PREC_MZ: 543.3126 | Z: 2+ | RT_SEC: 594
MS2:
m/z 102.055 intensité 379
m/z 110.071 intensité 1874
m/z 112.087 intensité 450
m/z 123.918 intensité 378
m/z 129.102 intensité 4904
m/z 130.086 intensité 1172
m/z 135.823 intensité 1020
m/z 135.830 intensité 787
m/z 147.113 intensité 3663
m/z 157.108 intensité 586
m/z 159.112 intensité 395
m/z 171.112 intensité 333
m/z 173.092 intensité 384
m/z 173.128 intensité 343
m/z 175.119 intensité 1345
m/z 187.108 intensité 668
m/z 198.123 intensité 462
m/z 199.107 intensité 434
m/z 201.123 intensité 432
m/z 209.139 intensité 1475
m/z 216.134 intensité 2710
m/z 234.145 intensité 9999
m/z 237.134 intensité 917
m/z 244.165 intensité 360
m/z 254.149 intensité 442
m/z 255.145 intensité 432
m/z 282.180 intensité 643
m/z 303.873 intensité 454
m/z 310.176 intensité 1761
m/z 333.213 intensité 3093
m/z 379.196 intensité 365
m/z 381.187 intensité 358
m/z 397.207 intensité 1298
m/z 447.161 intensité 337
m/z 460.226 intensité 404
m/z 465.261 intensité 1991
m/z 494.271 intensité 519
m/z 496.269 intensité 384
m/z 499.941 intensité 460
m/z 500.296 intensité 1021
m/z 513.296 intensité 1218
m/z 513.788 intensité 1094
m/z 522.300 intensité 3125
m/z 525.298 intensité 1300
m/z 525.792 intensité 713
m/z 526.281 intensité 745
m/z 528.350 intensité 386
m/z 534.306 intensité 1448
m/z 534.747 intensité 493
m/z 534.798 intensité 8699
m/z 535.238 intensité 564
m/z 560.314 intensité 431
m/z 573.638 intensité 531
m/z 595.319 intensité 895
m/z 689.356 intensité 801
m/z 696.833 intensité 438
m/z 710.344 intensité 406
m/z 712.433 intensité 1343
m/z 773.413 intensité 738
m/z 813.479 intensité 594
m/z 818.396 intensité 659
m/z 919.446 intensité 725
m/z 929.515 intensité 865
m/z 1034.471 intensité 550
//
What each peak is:
534.798	prec-NH3²⁺
465.261	y8²⁺
534.306	prec-H2O²⁺
175.119	y1
929.515	y8
773.413	y7
157.108	y1-H2O
112.087	Imm-R-NH3
102.055	Imm-E
Leading candidate: RRGEELIGR (confidence 90%)
Calculated mass: 1084.6101 Da
Mass error: +0.5 ppm
Bonds covered: 3 of 8
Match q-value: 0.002
Source protein: Microtubule-actin cross-linking factor 1, isoforms 6/7 (MACF1, O94854)
Neutral mass: 1084.611 Da
Order not fixed by the main ion series: G3-G8

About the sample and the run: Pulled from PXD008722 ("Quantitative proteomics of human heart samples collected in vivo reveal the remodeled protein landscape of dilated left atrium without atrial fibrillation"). The biological source of the sample is Homo sapiens. The digesting enzyme was trypsin. The fragmentation method was HCD, and the measurements were made on Q Exactive.